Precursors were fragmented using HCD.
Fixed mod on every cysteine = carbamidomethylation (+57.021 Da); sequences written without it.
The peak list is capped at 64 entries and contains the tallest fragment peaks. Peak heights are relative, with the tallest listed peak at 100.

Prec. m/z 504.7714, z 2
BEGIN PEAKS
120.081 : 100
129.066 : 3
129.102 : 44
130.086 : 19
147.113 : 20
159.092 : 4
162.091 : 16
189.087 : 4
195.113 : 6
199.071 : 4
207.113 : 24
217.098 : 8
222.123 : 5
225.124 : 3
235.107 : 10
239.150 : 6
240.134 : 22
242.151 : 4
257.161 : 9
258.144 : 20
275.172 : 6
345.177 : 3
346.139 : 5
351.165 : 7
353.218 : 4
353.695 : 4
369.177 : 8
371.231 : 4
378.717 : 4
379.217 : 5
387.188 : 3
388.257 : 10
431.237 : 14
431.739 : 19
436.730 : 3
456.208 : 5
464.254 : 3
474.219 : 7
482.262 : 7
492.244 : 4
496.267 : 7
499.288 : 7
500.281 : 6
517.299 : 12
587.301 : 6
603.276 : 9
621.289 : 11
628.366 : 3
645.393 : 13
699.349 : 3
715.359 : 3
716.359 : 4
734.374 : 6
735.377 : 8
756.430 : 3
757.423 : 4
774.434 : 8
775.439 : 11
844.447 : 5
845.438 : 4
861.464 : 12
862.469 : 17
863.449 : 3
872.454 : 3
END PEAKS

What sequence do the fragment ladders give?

The precursor at m/z 504.7714 with charge 2+ has a neutral mass of 1007.528 Da.

Take water plus a proton (19.018) as the start and read the y series from the C-terminus:
y1 147.113: +128.095 = K
y2 275.172: +128.059 = Q
y3 388.257: +113.085 = L/I
y4 517.299: +129.042 = E
y5 645.393: +128.094 = K
y6 774.434: +129.041 = E
y7 861.464: +87.030 = S
MH+ minus the last y ion: 147.07 = F

Beginning at a proton (1.007), read the b ions from the N-terminus:
b2 235.107: +234.100 = possibly A + Y, or F + S, or H + P
b4 492.244: +257.137 = possibly E + K, or R + T
b5 621.289: +129.045 = E
b6 734.374: +113.085 = L/I
The last b ion falls 256.15 short of MH+ minus water, which corresponds to possibly K + Q

The matched peptide is FSEKEIQK, calculated mass 1007.529 Da. Telling L from I takes more than these masses.

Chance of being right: 0.99
Annotated peaks: 147.113 -> y1, 275.172 -> y2, 388.257 -> y3, 517.299 -> y4, 645.393 -> y5, 774.434 -> y6, 861.464 -> y7, 431.237 -> y7^2, 235.107 -> b2, 492.244 -> b4, 621.289 -> b5, 734.374 -> b6, 129.102 -> y1-H2O, 130.086 -> y1-NH3, 257.161 -> y2-H2O, 258.144 -> y2-NH3, 371.231 -> y3-NH3, 499.288 -> y4-H2O, 628.366 -> y5-NH3, 756.430 -> y6-H2O, 378.717 -> y6-H2O^2, 844.447 -> y7-NH3, 217.098 -> b2-H2O, 346.139 -> b3-H2O, 603.276 -> b5-H2O, 716.359 -> b6-H2O, 207.113 -> a2, 242.151 -> IQ internal, 345.177 -> SEK internal, 369.177 -> EKE-H2O internal, 387.188 -> EKE internal, 474.219 -> SEKE internal, 120.081 -> imm. F